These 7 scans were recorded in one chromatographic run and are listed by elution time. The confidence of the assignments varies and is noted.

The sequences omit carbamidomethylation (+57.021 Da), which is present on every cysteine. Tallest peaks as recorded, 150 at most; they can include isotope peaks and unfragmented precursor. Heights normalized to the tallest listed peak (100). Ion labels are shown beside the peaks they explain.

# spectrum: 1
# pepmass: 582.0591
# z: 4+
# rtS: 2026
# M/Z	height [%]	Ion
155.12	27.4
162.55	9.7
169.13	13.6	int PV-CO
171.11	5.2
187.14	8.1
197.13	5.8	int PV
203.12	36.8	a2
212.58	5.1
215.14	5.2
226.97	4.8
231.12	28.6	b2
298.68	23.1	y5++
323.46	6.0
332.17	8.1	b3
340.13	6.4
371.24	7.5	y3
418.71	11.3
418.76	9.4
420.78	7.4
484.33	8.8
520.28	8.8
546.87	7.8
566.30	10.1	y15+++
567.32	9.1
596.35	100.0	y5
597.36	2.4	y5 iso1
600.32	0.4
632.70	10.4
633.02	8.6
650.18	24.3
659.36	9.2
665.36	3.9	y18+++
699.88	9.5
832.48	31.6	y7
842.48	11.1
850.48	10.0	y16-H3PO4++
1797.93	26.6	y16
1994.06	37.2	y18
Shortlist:
* VMTPVTSGKTS(ph)PVKHVPQPVR (prob. 0.55)
* VMTPVTS(ph)GKTSPVKHVPQPVR (prob. 0.15)
* VMTPVTSGKT(ph)SPVKHVPQPVR (prob. 0.10)
* VMTPVT(ph)SGKTSPVKHVPQPVR (prob. 0.10)
These differ only in where the modification sits.

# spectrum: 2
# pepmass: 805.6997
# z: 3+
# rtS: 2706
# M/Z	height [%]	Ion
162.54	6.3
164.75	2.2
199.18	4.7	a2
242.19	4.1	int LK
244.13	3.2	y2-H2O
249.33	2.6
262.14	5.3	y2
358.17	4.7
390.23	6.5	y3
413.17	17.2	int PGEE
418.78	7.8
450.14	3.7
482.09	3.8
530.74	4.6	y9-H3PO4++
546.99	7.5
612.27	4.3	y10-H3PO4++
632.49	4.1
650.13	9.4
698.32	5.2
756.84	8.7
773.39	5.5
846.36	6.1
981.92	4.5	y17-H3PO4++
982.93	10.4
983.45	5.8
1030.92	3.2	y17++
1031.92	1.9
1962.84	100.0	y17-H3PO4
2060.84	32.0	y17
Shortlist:
* LLKPGEEPTEYT(ph)DDEEVKDK (prob. 0.85)
PTMs: phosphorylation on T12; Residues whose order the peaks leave open: L1-K3, P4-V17, D19-K20

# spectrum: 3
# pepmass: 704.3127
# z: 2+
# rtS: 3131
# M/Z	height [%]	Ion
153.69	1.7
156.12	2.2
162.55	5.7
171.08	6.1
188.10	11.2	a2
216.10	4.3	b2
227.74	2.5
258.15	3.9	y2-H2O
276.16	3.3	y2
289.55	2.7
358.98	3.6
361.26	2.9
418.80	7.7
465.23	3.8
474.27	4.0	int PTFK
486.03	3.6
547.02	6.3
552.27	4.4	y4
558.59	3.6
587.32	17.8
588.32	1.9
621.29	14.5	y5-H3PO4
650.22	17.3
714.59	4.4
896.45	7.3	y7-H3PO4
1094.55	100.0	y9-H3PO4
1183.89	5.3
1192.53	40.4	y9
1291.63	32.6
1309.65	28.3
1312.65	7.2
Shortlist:
* NTPTFKS(ph)FEEK (prob. 0.95)
PTMs: phosphorylation on S7; Residues whose order the peaks leave open: N1-T2, P3-S7, F8-E9, E10-K11

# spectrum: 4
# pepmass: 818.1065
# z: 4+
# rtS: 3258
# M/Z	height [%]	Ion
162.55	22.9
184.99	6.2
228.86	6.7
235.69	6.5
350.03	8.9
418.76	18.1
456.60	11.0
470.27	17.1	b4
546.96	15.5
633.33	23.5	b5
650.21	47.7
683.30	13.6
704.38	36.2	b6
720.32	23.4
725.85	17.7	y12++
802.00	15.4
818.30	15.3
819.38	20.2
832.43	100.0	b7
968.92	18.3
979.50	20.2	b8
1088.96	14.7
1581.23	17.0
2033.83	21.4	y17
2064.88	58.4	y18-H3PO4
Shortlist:
* RVVDYAQFQES(ph)DDADEEYGRESARPEK (prob. 0.85)
PTMs: phosphorylation on S11; Residues whose order the peaks leave open: R1-D4, Q9-E10, S11-D15, E16-K27

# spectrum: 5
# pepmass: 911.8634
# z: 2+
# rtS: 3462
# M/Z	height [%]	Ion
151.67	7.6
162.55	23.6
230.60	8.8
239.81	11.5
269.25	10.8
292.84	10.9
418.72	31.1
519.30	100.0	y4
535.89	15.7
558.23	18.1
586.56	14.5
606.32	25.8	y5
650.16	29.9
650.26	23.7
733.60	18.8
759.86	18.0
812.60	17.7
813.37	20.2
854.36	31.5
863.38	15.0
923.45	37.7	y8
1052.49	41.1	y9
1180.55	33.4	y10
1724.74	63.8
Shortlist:
* TMS(ph)NEQESTESPFQK (prob. 0.55)
* T(ph)MSNEQESTESPFQK (prob. 0.35)
These differ only in where the modification sits.

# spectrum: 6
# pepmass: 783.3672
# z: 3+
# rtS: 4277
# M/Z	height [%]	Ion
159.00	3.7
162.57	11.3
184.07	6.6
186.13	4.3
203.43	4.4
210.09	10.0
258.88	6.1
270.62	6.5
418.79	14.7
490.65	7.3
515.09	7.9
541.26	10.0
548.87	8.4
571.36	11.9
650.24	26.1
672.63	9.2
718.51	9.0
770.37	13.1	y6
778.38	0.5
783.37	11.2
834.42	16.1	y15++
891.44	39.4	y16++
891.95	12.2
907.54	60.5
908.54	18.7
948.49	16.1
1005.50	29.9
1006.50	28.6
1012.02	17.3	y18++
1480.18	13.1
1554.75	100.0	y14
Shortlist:
* S(ph)TGQLNLGSGSFLHVHYSHAR (prob. 0.70)
* ST(ph)GQLNLGSGSFLHVHYSHAR (prob. 0.20)
These differ only in where the modification sits.

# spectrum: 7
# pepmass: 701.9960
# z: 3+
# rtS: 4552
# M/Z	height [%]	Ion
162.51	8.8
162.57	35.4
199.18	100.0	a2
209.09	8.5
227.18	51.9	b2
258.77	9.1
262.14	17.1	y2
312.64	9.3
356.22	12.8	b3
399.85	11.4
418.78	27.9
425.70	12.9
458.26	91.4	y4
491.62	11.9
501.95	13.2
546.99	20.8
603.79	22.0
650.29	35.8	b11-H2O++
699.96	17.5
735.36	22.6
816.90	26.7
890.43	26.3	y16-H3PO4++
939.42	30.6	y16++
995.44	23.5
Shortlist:
* LLEYLDKTSSS(ph)EAEPVDK (prob. 0.20)
* LLEYLDKTSS(ph)SEAEPVDK (prob. 0.15)
* LLEYLDKTS(ph)SSEAEPVDK (prob. 0.15)
* LLEYLDKT(ph)SSSEAEPVDK (prob. 0.05)
These differ only in where the modification sits.

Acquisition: The sample originates from Carassius carassius. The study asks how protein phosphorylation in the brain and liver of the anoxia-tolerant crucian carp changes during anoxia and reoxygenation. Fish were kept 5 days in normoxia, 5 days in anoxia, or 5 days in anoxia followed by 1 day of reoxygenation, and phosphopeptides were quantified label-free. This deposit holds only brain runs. Recorded for this sample: material: brain; extract: phosphopeptides (TiO2 enrichment). Protease used: trypsin. The experiment used Q Exactive as its mass spectrometer.